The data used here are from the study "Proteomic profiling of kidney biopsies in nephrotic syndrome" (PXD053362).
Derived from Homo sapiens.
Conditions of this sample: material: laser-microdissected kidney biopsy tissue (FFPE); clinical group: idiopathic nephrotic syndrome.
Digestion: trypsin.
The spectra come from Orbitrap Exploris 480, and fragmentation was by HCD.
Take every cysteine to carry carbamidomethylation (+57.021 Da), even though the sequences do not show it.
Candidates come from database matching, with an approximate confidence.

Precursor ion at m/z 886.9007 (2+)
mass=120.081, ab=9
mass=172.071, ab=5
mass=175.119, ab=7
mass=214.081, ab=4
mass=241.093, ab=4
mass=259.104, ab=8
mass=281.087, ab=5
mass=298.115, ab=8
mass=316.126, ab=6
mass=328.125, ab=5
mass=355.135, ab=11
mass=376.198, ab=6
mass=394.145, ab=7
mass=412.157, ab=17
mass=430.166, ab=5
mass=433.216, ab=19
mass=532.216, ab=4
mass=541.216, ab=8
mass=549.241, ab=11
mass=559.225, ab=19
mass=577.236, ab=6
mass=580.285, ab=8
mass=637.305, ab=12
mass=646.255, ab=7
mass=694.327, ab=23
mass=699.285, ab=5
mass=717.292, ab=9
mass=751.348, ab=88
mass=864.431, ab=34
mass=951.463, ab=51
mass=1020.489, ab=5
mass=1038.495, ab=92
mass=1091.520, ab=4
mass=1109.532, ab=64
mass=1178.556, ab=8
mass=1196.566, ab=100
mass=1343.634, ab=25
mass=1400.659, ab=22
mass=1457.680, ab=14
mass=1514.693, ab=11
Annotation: 175.12 (y1 +R), 376.20 (y4 +GGS), 433.22 (y5 +G), 580.29 (y6 +F), 637.31 (y7 +G), 694.33 (y8 +G), 751.35 (y9 +G), 864.43 (y10 +L), 951.46 (y11 +S), 1038.50 (y12 +S), 1109.53 (y13 +A), 1196.57 (y14 +S), 1343.63 (y15 +F), 1400.66 (y16 +G), 1457.68 (y17 +G), 1514.69 (y18 +G), 172.07 (b3 +GGG), 259.10 (b4 +S), 316.13 (b5 +G), 430.17 (b7 +GG), 577.24 (b8 +F), 1020.49 (y12-18), 1091.52 (y13-18), 1178.56 (y14-18), 241.09 (b4-18), 298.12 (b5-18), 355.14 (b6-18), 412.16 (b7-18), 559.23 (b8-18), 646.26 (b9-18), 717.29 (b10-18), 549.24 (a8), 120.08 (immonium F)
Top candidate: GGGSGGGFSASSLGGGFGGGSR
Estimated confidence: firm
Bond coverage: 17 of 21 | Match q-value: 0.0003 | Precursor neutral mass: 1771.787 Da | Order not fixed by the main ion series: G19-S21